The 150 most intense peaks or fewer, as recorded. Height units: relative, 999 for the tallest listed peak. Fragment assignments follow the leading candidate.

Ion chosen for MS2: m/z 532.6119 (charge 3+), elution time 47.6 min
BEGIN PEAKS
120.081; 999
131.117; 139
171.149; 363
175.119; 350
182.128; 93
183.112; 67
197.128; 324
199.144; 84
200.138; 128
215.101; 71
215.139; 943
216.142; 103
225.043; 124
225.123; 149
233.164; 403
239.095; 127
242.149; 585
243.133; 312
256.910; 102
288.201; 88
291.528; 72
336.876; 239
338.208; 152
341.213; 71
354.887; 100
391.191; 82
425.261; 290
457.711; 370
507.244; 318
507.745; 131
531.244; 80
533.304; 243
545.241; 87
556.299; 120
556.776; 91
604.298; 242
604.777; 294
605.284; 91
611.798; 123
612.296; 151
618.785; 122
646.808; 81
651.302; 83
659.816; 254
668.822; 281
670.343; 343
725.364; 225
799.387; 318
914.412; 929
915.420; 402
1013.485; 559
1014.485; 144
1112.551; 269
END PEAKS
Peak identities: 215.139 a2; 914.412 y7; 242.149 internal-LQ; 1013.485 y8; 915.420 y7 13C; 457.711 y7^2+; 171.149 internal-VV-28; 175.119 y1; 670.343 y5; 799.387 y6; 507.244 y8^2+; 243.133 b2; 425.261 y3; 1112.551 y9; 338.208 b3-18; 612.296 y10-17^2+; 225.123 b2-18; 1014.485 y8 13C; 507.745 y8^2+ 13C; 611.798 y10-18^2+; 556.299 y4; 216.142 a2 13C; 556.776 y9^2+; 288.201 y2; 199.144 internal-VV; 391.191 y6-18^2+; 215.101 internal-VD
What it could be:
1) ELLQVVDENMHLR | 0.99
Mods: none
Elemental formula: C68H114N20O22S
Calculated monoisotopic mass: 1594.8137 Da
Intensity explained: 61%
Bond coverage: 10 of 12
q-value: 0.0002
Observed mass: 1594.814 Da

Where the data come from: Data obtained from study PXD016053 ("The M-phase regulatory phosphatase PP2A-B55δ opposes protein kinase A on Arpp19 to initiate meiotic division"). Material from Xenopus laevis was analysed. The proteins underwent trypsin digestion. Measured on Q Exactive Plus.